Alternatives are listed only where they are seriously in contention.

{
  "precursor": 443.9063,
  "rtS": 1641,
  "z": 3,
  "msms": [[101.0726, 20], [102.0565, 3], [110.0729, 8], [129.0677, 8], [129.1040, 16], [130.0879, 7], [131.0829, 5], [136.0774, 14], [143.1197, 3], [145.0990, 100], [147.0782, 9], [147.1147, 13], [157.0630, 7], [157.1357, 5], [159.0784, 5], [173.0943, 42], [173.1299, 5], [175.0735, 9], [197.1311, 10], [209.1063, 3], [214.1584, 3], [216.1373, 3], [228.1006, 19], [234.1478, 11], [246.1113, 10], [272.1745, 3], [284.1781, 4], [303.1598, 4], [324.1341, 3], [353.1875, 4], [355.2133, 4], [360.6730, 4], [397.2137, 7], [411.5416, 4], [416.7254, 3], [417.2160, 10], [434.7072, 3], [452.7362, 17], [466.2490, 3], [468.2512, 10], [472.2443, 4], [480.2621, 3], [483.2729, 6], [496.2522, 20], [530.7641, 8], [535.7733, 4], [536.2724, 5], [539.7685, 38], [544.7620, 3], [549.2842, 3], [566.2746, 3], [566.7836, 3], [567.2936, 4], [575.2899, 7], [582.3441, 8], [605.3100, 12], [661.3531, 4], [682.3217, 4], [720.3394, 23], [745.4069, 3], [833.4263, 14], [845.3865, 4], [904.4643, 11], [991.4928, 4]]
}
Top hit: QLQQSYVQAHK
How sure: confident, 99%
Theoretical neutral mass: 1328.6837 Da; Share of listed intensity explained: 21%; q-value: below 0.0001; Measured neutral mass: 1328.697 Da
Peak identities:
| m/z | ion |
|---|---|
| 101.0726 | a1 |
| 110.0729 | imm(H) |
| 129.1040 | y1-H2O |
| 130.0879 | y1-NH3 |
| 136.0774 | imm(Y) |
| 147.1147 | y1 |
| 214.1584 | a2 |
| 284.1781 | y2 |
| 353.1875 | b3-NH3 |
| 355.2133 | y3 |
| 416.7254 | y7^2+ |
| 466.2490 | y4-NH3 |
| 472.2443 | y8-NH3^2+ |
| 480.2621 | b4-H2O |
| 483.2729 | y4 |
| 536.2724 | y9-NH3^2+ |
| 567.2936 | b5-H2O |
| 582.3441 | y5 |
| 745.4069 | y6 |

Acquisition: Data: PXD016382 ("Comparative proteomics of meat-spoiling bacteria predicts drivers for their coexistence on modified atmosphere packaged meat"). Sample conditions: material: bacterial cells; medium: meat simulation medium; time: exponential growth phase. Cleavage enzyme: trypsin. Fragmentation: HCD; instrument: Q Exactive HF-X.